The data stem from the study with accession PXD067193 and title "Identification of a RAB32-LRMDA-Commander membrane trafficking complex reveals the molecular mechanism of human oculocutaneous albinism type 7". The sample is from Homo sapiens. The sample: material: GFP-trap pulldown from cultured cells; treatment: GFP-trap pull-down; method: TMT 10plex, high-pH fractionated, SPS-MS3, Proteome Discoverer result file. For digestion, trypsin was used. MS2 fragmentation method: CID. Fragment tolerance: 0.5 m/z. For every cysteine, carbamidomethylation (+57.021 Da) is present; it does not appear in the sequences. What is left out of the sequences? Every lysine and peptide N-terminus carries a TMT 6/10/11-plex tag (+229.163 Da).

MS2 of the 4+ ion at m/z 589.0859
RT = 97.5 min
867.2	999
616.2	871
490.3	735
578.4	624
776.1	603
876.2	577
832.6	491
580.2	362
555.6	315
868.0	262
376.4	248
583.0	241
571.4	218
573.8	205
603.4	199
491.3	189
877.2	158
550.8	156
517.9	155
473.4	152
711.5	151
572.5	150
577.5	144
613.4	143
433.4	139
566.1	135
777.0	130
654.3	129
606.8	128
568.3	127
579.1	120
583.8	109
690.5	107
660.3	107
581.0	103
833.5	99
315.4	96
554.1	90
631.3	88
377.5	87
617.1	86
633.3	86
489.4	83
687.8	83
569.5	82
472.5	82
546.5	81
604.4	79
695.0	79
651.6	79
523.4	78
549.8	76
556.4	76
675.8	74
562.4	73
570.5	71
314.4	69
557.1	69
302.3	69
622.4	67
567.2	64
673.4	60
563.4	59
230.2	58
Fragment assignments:
376.4	y1 +K
490.3	y2 +N
603.4	y3 +L
302.3	y3 2+
690.5	y4 +S
631.3	y9 2+
489.4	b4 2+
711.5	b8 2+
776.1	b9 2+ +E
832.6	b10 2+ +L
876.2	b11 2+ +S
673.4	y4-NH3
622.4	y9-H2O 2+
867.2	b11-H2O 2+
377.5	y1 iso1
491.3	y2 iso1
604.4	y3 iso1
Assignment: FKNEDLTDELSLNK - 99%
Monoisotopic mass: 2352.3145 Da; Precursor error: -0.0 ppm; Bond coverage: 8 of 13; Source protein: Dual specificity protein kinase TTK (TTK, P33981); Residues: 27-40; Protein's organism: Homo sapiens